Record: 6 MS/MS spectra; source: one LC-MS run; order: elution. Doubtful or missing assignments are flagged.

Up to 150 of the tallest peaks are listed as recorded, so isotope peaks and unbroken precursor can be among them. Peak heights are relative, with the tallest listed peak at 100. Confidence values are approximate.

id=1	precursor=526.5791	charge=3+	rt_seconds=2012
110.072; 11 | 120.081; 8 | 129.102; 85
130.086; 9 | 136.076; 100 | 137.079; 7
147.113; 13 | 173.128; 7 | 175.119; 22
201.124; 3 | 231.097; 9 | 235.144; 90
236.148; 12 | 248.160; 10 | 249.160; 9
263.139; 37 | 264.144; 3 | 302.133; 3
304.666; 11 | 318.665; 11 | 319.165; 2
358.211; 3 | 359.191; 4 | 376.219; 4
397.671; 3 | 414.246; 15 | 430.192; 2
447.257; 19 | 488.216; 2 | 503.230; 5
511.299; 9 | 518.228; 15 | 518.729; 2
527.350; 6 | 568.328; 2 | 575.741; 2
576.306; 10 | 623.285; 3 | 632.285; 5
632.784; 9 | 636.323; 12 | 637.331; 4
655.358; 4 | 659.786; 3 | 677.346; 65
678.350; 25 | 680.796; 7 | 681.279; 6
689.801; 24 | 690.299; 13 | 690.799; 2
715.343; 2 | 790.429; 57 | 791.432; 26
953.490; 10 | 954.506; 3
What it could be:
* AKDLDVNESGPPAAR + a calcium ion in place of two protons (+37.947 Da) (site open) - 90%
From protein: Probable aquaporin PIP2-4 (PIP2-4, Q9FF53) | Protein positions: 2-16
What each peak is: y1 (175.119), y4 (414.246), y5 (511.299), y7 (655.358), y10++ (518.228), y11++ (575.741), y12++ (632.285), y13++ (689.801), y12-H2O++ (623.285), y13-H2O++ (680.796), y13-NH3++ (681.279), b5-H2O++ (263.139), y10++ isotope (518.729), y13++ isotope (690.299), y13++ 2nd isotope (690.799)

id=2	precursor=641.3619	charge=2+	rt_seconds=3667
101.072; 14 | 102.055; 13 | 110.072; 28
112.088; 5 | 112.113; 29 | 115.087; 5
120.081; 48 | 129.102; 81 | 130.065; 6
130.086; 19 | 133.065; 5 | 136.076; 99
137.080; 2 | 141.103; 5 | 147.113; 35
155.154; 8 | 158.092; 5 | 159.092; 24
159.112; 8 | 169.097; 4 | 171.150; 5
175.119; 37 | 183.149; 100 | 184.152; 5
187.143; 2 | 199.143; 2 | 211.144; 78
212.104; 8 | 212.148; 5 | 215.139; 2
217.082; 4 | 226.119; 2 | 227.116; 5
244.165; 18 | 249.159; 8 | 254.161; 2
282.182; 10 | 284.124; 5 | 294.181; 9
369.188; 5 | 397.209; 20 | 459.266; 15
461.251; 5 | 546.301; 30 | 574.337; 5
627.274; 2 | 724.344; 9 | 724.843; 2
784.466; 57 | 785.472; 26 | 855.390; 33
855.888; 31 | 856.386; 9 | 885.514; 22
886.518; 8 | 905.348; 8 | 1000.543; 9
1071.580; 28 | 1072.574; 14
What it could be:
* (+26)-LAADTPLLTGQR - 85%
* none of these - 15%
What each peak is: y1 (175.119), y4 (461.251), y5 (574.337), y7 (784.466), y8 (885.514), y9 (1000.543), y10 (1071.580), b2 (211.144), b3 (282.182), b4 (397.209), y1-NH3 (158.092), a1 (112.113), a2 (183.149), int LT-CO (187.143), int LT (215.139), int DT (217.082), imm. Q (101.072), imm. R-NH3 (112.088), a2 isotope (184.152), b2 isotope (212.148), y7 isotope (785.472), y8 isotope (886.518), y10 isotope (1072.574)

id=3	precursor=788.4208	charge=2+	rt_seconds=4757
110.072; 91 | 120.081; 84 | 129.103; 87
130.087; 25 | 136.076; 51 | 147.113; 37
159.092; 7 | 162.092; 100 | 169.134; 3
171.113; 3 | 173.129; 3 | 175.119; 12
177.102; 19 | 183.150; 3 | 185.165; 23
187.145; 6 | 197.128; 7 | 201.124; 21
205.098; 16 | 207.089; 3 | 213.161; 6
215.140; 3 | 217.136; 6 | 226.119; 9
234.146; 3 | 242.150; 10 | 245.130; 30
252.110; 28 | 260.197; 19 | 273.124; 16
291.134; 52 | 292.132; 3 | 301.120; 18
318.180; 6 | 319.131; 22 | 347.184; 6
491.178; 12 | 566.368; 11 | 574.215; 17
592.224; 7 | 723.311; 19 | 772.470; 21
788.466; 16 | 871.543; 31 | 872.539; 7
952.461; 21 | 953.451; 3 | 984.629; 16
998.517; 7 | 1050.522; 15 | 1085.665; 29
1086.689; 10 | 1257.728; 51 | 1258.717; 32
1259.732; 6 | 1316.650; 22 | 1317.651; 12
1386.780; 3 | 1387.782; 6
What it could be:
* (ac)-FEGDTLVNRIELK - 85%
* none of these - 15%
From protein: Green fluorescent protein (GFP, P42212) | Protein positions: 114-126
What each peak is: y1 (147.113), y2 (260.197), y6 (772.470), y7 (871.543), y8 (984.629), y9 (1085.665), y11 (1257.728), y12 (1386.780), b2 (319.131), b4 (491.178), b5 (592.224), b11 (1316.650), y1-H2O (129.103), y1-NH3 (130.087), b2-H2O (301.120), b5-H2O (574.215), a1 (162.092), a2 (291.134), int LV-CO (185.165), int TL-CO (187.145), int TL-H2O (197.128), int LV (213.161), int TL (215.140), imm. F (120.081), y7 isotope (872.539), b11 isotope (1317.651)

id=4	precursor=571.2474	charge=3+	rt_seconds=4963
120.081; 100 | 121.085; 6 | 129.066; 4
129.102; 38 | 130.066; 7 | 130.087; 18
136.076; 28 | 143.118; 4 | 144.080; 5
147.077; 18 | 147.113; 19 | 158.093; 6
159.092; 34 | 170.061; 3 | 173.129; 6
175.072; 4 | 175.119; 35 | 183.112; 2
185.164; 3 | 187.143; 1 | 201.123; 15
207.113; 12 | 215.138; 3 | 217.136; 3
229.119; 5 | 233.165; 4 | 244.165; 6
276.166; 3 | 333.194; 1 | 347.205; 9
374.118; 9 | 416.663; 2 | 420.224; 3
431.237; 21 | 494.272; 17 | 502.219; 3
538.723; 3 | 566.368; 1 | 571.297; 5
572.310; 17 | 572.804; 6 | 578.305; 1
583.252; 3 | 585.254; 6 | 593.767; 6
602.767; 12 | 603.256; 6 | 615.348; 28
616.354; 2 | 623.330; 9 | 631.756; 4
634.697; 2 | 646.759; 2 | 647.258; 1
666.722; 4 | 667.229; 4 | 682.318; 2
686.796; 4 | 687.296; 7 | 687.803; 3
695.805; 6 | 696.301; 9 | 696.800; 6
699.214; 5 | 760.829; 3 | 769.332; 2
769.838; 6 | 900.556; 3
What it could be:
* SSFADSNLAVFDSWK with a calcium ion in place of two protons (+37.947 Da); the site is not settled - 40%
* none of these - 60%
What each peak is: y1 (147.113), y2 (333.194), y3 (420.224), y10++ (602.767), y12++ (695.805), y13++ (769.332), b2 (175.072), y1-H2O (129.102), y1-NH3 (130.087), y10-H2O++ (593.767), y12-H2O++ (686.796), y12-NH3++ (687.296), y13-NH3++ (760.829), a2 (147.077), imm. F (120.081), imm. W (159.092), imm. F isotope (121.085), y12-NH3++ isotope (687.803), y12++ isotope (696.301), y12++ 2nd isotope (696.800)

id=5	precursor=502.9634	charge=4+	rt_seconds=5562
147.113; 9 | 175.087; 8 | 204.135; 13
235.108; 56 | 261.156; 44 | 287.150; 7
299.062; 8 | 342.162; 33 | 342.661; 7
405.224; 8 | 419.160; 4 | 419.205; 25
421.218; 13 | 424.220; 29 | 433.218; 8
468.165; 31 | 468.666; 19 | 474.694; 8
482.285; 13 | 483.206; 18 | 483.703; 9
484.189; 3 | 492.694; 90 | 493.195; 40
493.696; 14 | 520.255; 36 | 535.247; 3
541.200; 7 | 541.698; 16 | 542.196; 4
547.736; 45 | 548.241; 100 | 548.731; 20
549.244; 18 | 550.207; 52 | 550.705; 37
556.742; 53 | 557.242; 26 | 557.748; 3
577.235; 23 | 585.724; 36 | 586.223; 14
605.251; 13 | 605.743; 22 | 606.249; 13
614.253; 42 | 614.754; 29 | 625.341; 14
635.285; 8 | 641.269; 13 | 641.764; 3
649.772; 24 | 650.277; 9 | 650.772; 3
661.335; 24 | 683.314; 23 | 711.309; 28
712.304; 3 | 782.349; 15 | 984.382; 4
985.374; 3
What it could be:
* DFREYADFVFQEYGGK with a calcium ion in place of two protons (+37.947 Da); the site is not settled - 90%
What each peak is: y1 (147.113), y2 (204.135), y3 (261.156), y4 (424.220), y8++ (483.206), y9++ (556.742), y10++ (614.253), y11++ (649.772), b3 (419.205), b4 (548.241), b5 (711.309), b6 (782.349), y8-NH3++ (474.694), y9-H2O++ (547.736), y10-H2O++ (605.251), y10-NH3++ (605.743), a2 (235.108), a4 (520.255), a5 (683.314), int FRE (433.218), int VFQE(ca) (542.196), y8++ isotope (483.703), b4 isotope (549.244), y9++ isotope (557.242), y9++ 2nd isotope (557.748), y10-NH3++ isotope (606.249), y10++ isotope (614.754), y11++ isotope (650.277)

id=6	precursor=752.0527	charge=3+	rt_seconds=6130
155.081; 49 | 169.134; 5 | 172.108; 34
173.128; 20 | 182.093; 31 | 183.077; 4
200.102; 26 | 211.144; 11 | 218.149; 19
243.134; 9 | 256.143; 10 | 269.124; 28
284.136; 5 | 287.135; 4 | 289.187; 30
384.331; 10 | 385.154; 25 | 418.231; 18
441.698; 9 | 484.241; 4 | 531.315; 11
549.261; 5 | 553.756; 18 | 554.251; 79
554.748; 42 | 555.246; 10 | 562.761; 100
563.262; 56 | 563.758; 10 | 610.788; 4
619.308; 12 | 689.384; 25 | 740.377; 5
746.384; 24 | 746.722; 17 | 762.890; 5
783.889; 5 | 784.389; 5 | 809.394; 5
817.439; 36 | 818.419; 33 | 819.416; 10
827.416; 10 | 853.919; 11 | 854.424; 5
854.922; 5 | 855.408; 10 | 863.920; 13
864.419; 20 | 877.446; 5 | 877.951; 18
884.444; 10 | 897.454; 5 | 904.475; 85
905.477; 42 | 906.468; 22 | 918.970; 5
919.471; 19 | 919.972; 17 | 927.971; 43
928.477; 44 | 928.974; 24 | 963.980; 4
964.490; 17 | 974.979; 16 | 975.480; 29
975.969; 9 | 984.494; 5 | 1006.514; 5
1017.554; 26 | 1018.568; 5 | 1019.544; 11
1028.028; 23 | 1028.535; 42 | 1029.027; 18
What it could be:
* QASITTELIEIISGASALEAAK plus a calcium ion in place of two protons (+37.947 Da), site not determined - 90%
What each peak is: y2 (218.149), y3 (289.187), y4 (418.231), y5 (531.315), y7 (689.384), y9 (817.439), y10 (904.475), y11 (1017.554), y17++ (877.446), y18++ (927.971), y20++ (1028.028), b2 (200.102), b3 (287.135), y16-NH3++ (818.419), y18-H2O++ (918.970), b2-H2O (182.093), b2-NH3 (183.077), b3-H2O (269.124), b5-NH3 (484.241), a2 (172.108), precursor-NH3+++ (746.384), int IE (243.134), precursor-NH3+++ isotope (746.722), y10 isotope (905.477), y18++ isotope (928.477), y18++ 2nd isotope (928.974), y20++ isotope (1028.535)

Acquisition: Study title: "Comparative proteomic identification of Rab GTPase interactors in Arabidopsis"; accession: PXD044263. The sample was sourced from Arabidopsis thaliana. Enzymatic digestion was performed using trypsin. Acquisition was done on Q Exactive.